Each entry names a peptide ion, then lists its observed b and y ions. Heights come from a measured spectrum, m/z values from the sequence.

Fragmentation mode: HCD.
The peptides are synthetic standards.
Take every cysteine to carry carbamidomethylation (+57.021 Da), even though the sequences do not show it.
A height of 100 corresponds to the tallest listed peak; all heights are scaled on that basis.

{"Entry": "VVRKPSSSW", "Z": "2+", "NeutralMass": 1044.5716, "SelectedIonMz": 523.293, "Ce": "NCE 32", "mzs": [199.14, 205.10, 292.13, 334.22, 355.25, 377.73, 379.16, 421.25, 424.22, 473.76, 483.34, 563.25, 580.39, 667.42, 691.34, 754.46, 841.49, 847.44, 946.51], "intensities": [26, 100, 83, 13, 29, 19, 7, 62, 7, 18, 50, 27, 6, 12, 10, 39, 50, 48, 15], "label": ["b2", "y1", "y2", "b6²⁺", "b3", "b7²⁺", "y3", "b8²⁺", "y7²⁺", "y8²⁺", "b4", "y5", "b5", "b6", "y6", "b7", "b8", "y7", "y8"]}

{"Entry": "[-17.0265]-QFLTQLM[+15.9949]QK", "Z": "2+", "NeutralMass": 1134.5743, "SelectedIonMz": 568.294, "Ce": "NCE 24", "mzs": [147.11, 259.11, 275.17, 332.18, 372.19, 382.70, 422.21, 439.24, 473.24, 535.29, 601.30, 663.35, 714.38, 764.40, 861.42, 877.48], "intensities": [12, 5, 22, 6, 51, 62, 61, 41, 66, 100, 17, 81, 20, 87, 4, 4], "label": ["y1", "b2", "y2", "y5²⁺", "b3", "y6²⁺", "y3", "y7²⁺", "b4", "y4", "b5", "y5", "b6", "y6", "b7", "y7"]}

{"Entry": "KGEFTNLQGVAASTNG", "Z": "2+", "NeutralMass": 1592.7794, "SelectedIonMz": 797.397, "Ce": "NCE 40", "mzs": [186.12, 190.08, 291.13, 315.17, 378.16, 459.74, 462.23, 488.25, 563.28, 677.33, 790.41, 918.47, 975.49, 1074.56, 1145.59], "intensities": [11, 66, 17, 20, 9, 7, 21, 54, 23, 51, 45, 26, 100, 17, 11], "label": ["b2", "y2", "y3", "b3", "y4", "b8²⁺", "b4", "b9²⁺", "b5", "b6", "b7", "b8", "b9", "b10", "b11"]}

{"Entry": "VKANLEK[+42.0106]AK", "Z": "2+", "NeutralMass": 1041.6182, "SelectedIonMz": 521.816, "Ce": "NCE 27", "mzs": [147.11, 218.15, 228.17, 299.21, 388.26, 413.25, 472.28, 517.30, 526.33, 630.38, 655.38, 744.43, 815.46, 825.48, 896.52, 943.56], "intensities": [4, 2, 21, 4, 5, 2, 53, 9, 2, 7, 2, 17, 100, 3, 4, 2], "label": ["y1", "y2", "b2", "b3", "y3", "b4", "y8²⁺", "y4", "b5", "y5", "b6", "y6", "y7", "b7", "b8", "y8"]}

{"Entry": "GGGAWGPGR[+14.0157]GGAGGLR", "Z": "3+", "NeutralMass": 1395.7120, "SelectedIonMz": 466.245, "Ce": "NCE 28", "mzs": [115.05, 172.07, 175.12, 243.11, 407.74, 429.19, 456.26, 484.77, 486.21, 577.81, 587.33, 613.33, 641.84], "intensities": [2, 13, 3, 6, 1, 4, 29, 100, 2, 82, 4, 7, 6], "label": ["b2", "b3", "y1", "b4", "y9²⁺", "b5", "y10²⁺", "y11²⁺", "b6", "y12²⁺", "y7", "y13²⁺", "y14²⁺"]}

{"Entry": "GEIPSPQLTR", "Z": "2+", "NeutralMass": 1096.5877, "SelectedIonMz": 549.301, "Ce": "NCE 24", "mzs": [187.07, 300.16, 307.68, 399.73, 456.27, 614.36, 701.39, 798.45, 911.53], "intensities": [15, 15, 6, 88, 18, 12, 5, 100, 2], "label": ["b2", "b3", "y5²⁺", "y7²⁺", "y8²⁺", "y5", "y6", "y7", "y8"]}

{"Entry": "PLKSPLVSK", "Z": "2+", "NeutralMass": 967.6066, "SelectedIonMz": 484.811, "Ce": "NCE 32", "mzs": [147.11, 211.14, 234.14, 318.71, 333.21, 339.24, 368.24, 379.74, 411.76, 426.27, 436.28, 446.30, 523.32, 543.35, 630.38, 636.41, 735.48, 758.48, 822.51, 871.56], "intensities": [18, 49, 53, 3, 16, 12, 2, 12, 1, 18, 13, 4, 1, 50, 73, 7, 12, 100, 3, 33], "label": ["y1", "b2", "y2", "b6²⁺", "y3", "b3", "b7²⁺", "y7²⁺", "b8²⁺", "b4", "y8²⁺", "y4", "b5", "y5", "y6", "b6", "b7", "y7", "b8", "y8"]}

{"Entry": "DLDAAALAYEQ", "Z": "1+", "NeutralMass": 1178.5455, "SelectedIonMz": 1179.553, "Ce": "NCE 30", "mzs": [147.08, 229.12, 276.12, 344.15, 415.18, 439.18, 486.22, 510.22, 557.26, 623.30, 670.34, 741.38, 904.44], "intensities": [13, 9, 6, 21, 32, 8, 44, 5, 100, 6, 46, 25, 4], "label": ["y1", "b2", "y2", "b3", "b4", "y3", "b5", "y4", "b6", "y5", "b7", "b8", "b9"]}

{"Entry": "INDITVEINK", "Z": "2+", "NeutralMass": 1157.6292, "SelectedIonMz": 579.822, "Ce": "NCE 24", "mzs": [147.11, 228.13, 261.16, 343.16, 374.24, 456.25, 503.28, 523.28, 557.29, 602.35, 656.36, 703.40, 785.40, 816.48, 898.49, 931.51, 1045.55], "intensities": [4, 41, 11, 59, 8, 13, 17, 4, 3, 22, 2, 100, 3, 24, 1, 74, 39], "label": ["y1", "b2", "y2", "b3", "y3", "b4", "y4", "y9²⁺", "b5", "y5", "b6", "y6", "b7", "y7", "b8", "y8", "y9"]}

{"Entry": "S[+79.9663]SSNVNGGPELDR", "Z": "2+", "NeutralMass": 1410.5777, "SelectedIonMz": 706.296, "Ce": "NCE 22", "mzs": [175.12, 255.04, 290.15, 342.07, 403.23, 456.11, 535.76, 555.18, 579.28, 629.33, 669.22, 686.35, 726.25, 743.37, 857.41, 956.48, 1070.52], "intensities": [9, 5, 12, 4, 12, 7, 4, 43, 12, 23, 6, 22, 4, 48, 100, 24, 14], "label": ["y1", "b2", "y2", "b3", "y3", "b4", "y10²⁺", "b5", "y11²⁺", "y5", "b6", "y6", "b7", "y7", "y8", "y9", "y10"]}

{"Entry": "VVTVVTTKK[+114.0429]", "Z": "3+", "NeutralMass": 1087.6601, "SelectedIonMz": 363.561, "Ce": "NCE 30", "mzs": [199.14, 261.16, 300.19, 389.25, 399.26, 490.30, 591.35, 690.41, 789.48, 890.53], "intensities": [55, 36, 19, 72, 2, 51, 84, 100, 11, 4], "label": ["b2", "y1", "b3", "y2", "b4", "y3", "y4", "y5", "y6", "y7"]}

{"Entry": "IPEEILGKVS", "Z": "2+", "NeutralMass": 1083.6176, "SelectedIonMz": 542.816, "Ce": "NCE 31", "mzs": [106.05, 205.12, 211.14, 333.21, 340.19, 390.23, 469.23, 486.27, 490.29, 503.32, 582.31, 616.40, 695.40, 745.45, 752.42, 874.49, 880.51, 971.54], "intensities": [1, 12, 13, 5, 6, 15, 25, 100, 5, 20, 21, 14, 4, 12, 11, 17, 7, 19], "label": ["y1", "y2", "b2", "y3", "b3", "y4", "b4", "y9²⁺", "b9²⁺", "y5", "b5", "y6", "b6", "y7", "b7", "y8", "b8", "y9"]}

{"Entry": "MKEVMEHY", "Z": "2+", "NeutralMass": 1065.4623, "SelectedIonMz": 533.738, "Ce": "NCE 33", "mzs": [182.08, 260.14, 319.14, 389.19, 443.20, 448.18, 468.22, 488.25, 579.22, 619.29, 678.29, 748.34, 807.33, 885.40, 935.43], "intensities": [10, 30, 93, 30, 8, 23, 51, 7, 36, 2, 47, 8, 100, 3, 30], "label": ["y1", "b2", "y2", "b3", "b7²⁺", "y3", "y7²⁺", "b4", "y4", "b5", "y5", "b6", "y6", "b7", "y7"]}

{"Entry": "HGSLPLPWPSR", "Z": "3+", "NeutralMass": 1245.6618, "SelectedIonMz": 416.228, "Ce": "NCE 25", "mzs": [175.12, 180.11, 195.09, 246.63, 262.15, 282.12, 321.67, 351.70, 359.20, 395.20, 492.26, 493.27, 545.28, 605.34, 642.34, 755.42], "intensities": [3, 2, 2, 16, 1, 3, 35, 3, 54, 100, 6, 1, 17, 40, 90, 1], "label": ["y1", "y3²⁺", "b2", "b5²⁺", "y2", "b3", "y5²⁺", "b7²⁺", "y3", "b4", "b5", "b9²⁺", "y4", "b6", "y5", "y6"]}